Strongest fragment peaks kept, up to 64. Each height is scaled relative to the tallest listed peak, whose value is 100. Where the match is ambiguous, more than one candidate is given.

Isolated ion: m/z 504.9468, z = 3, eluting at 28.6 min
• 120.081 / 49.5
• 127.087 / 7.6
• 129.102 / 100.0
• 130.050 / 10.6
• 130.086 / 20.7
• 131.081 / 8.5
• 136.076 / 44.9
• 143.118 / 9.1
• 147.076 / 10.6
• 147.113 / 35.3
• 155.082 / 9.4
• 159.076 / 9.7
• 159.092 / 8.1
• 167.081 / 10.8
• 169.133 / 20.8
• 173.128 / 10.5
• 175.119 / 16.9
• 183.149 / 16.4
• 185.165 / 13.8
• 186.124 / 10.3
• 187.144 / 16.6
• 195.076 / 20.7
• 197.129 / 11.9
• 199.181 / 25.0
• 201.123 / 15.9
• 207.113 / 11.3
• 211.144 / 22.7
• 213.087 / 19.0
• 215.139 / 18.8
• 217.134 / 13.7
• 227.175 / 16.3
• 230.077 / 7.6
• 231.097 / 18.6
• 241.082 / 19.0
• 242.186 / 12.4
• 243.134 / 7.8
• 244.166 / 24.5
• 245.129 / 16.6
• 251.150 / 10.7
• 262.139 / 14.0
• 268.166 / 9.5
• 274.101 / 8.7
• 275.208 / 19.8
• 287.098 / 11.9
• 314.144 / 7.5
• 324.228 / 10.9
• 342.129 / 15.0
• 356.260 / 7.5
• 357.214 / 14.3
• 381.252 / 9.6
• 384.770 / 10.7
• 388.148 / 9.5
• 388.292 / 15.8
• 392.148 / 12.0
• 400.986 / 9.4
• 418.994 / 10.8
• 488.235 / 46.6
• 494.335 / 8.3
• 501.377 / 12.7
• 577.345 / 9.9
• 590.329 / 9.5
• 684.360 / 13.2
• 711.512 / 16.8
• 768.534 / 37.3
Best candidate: EETGDNVGPLIIKK
Probability correct: 99%
Modifications: none
Elemental formula: C66H113N17O23
Calculated monoisotopic mass: 1511.8195 Da
Mass error: -0.6 ppm
Explained intensity: 37%
Protein match: CDGSH iron-sulfur domain-containing protein 1 (Cisd1, Q91WS0)
Taxon: Mus musculus
Precursor neutral mass: 1511.819 Da
Cleavage: one end was not made by the enzyme
Assignments: 129.102 (y1-H2O), 130.086 (y1-NH3), 147.113 (y1), 231.097 (a2), 241.082 (b2-H2O), 268.166 (int(GPL)), 274.101 (int(TGD)), 275.208 (y2), 287.098 (int(GDN)), 324.228 (int(PLI)), 342.129 (b3-H2O), 356.260 (y6(2+)), 381.252 (int(GPLI)), 384.770 (y7(2+)), 388.148 (int(TGDN)), 388.292 (y3), 501.377 (y4), 577.345 (y11(2+)), 711.512 (y6), 768.534 (y7)

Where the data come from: Source species: Mus musculus. Conditions of this sample: material: kidney mitochondrial membranes; genotype: wild type; health: healthy; time: age 4-5 weeks. enzyme=trypsin. Setup: Q Exactive HF, HCD.